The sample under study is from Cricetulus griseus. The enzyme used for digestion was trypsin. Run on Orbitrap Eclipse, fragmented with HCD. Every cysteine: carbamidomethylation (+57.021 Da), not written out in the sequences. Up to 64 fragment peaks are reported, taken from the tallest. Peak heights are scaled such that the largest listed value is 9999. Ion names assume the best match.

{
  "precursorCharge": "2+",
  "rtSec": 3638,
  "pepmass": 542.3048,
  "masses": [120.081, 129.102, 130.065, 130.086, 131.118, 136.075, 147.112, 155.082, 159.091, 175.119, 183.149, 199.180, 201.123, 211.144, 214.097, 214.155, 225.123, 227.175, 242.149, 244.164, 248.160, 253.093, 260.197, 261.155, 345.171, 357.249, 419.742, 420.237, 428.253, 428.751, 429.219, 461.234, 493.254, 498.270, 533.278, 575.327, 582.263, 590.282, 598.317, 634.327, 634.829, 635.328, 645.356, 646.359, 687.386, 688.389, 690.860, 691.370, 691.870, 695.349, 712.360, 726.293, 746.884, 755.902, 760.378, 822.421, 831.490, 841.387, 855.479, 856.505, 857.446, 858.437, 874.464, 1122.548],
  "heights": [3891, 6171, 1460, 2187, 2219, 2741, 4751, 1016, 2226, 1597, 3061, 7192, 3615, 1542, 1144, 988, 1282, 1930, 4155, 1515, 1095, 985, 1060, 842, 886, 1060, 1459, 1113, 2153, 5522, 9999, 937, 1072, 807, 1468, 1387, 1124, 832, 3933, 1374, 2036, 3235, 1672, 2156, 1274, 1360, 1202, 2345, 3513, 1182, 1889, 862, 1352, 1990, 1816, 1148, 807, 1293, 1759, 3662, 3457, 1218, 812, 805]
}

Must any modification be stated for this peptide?
No modifications to list.

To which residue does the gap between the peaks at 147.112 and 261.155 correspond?
Peak-to-peak difference 114.043; matches asparagine (N), residue mass 114.043.

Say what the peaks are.
mz,ion
129.102,y1-H2O
130.086,y1-NH3
147.112,y1
199.180,a2
227.175,b2
261.155,y2
429.219,y8 2+
461.234,y4
590.282,y5
760.378,y7
857.446,y8

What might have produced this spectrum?
LLPGLEAENK [99%]

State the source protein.
Dynein axonemal assembly factor 5 (Dnaaf5, A0A8C2M281), residues 29 to 38.